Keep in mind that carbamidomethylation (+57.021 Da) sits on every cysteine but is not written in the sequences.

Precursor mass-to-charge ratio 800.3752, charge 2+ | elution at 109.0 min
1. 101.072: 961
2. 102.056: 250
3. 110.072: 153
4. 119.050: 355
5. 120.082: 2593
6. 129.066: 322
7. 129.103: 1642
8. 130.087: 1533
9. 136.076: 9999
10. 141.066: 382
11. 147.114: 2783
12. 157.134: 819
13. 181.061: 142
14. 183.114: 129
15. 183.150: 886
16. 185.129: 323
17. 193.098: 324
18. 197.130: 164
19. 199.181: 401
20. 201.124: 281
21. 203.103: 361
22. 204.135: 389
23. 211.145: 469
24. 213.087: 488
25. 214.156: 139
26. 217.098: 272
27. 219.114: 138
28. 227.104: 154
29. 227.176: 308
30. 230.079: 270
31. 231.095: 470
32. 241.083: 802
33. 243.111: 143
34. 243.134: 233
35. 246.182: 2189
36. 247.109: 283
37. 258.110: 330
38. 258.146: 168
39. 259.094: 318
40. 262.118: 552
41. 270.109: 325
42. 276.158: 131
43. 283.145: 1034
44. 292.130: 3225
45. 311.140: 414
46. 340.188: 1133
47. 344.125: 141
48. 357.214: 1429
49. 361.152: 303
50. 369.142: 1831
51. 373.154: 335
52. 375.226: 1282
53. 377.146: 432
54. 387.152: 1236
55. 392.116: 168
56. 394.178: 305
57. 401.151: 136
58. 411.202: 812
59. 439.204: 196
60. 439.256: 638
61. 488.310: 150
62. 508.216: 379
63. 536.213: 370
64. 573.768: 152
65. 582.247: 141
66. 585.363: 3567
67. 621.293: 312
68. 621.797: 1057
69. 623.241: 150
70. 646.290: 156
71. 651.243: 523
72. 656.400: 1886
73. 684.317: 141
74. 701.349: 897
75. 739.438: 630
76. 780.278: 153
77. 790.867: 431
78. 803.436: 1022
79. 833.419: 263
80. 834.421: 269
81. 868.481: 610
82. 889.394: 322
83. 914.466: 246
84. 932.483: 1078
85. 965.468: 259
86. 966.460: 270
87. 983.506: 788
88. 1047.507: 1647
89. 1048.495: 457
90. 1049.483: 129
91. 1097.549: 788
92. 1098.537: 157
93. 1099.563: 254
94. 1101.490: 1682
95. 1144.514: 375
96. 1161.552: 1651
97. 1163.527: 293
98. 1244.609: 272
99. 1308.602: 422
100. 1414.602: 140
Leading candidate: AGYFNDEM[Oxidation]APIEVK (prob. 99%)
Cleavages seen: 12 of 13
From protein: 3-ketoacyl-CoA thiolase, mitochondrial (ACAA2, P42765)
Measured neutral mass: 1598.736 Da
Order not fixed by the main ion series: A1-G2
Interpreted peaks: {"a2": 101.072, "Imm-E": 102.056, "Imm-F": 120.082, "b2": 129.066, "y1-H2O": 129.103, "y1-NH3": 130.087, "Imm-Y": 136.076, "y1": 147.114, "internal PI-CO": 183.150, "internal PI": 211.145, "internal ND": 230.079, "internal IE": 243.134, "y2": 246.182, "internal FN": 262.118, "internal YF-CO": 283.145, "b3": 292.130, "internal YF": 311.140, "internal PIE": 340.188, "y3-H2O": 357.214, "y3": 375.226, "internal FND": 377.146, "internal DEM[Oxidation]": 392.116, "a4": 411.202, "b4": 439.204, "internal PIEV": 439.256, "y4": 488.310, "b5-NH3": 536.213, "y5": 585.363, "b6-NH3": 651.243, "y6": 656.400, "y7-CH4SO": 739.438, "y7": 803.436, "y8-CH4SO": 868.481, "y8-H2O": 914.466, "y8": 932.483, "y9-CH4SO": 983.506, "y9": 1047.507, "y10-CH4SO": 1097.549, "y10-NH3": 1144.514, "y10": 1161.552}

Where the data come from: The sample was taken from Homo sapiens. The method of fragmentation was HCD.